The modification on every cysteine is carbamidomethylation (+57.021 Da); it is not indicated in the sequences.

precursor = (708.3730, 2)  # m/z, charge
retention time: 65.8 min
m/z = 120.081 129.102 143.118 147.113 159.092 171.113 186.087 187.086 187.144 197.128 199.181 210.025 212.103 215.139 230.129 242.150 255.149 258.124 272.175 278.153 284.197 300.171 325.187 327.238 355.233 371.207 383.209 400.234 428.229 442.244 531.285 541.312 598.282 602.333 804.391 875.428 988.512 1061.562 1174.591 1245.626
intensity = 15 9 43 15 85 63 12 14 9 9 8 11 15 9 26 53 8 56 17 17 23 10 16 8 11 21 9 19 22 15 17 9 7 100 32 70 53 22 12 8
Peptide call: AVAWLASDPNIMK
Confidence: confident
Mods: none
Calculated mass: 1414.7279 Da
Error: +2.5 ppm
Intensity explained: 80%
Bonds covered: 8 of 12
Protein match: Dehydrogenase/reductase SDR family member 1 (PLOB_00008933, A0ABN8QPI8)
Location: 243-255
Observed mass: 1414.731 Da
Stretches of unproven order: A1-V2, S7-D8, P9-I11
Assignments: 129.102 is y1-H2O, 143.118 is a2, 147.113 is y1, 159.092 is imm(W), 171.113 is b2, 212.103 is int. PN, 230.129 is int. AW-CO, 242.150 is b3, 258.124 is int. AW, 272.175 is int. WL-CO, 278.153 is y2, 300.171 is int. WL, 325.187 is int. PNI, 371.207 is int. AWL, 400.234 is a4, 428.229 is b4, 442.244 is int. AWLA, 541.312 is b5, 602.333 is y5, 804.391 is y7, 875.428 is y8, 988.512 is y9, 1174.591 is y10, 1245.626 is y11

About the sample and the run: Species: Porites lobata. Sample conditions: material: coral fragment; extract: host S9 post-mitochondrial protein fraction, tryptic digest. The proteins had been digested by trypsin. Mass spectrometer Q Exactive, fragmentation HCD.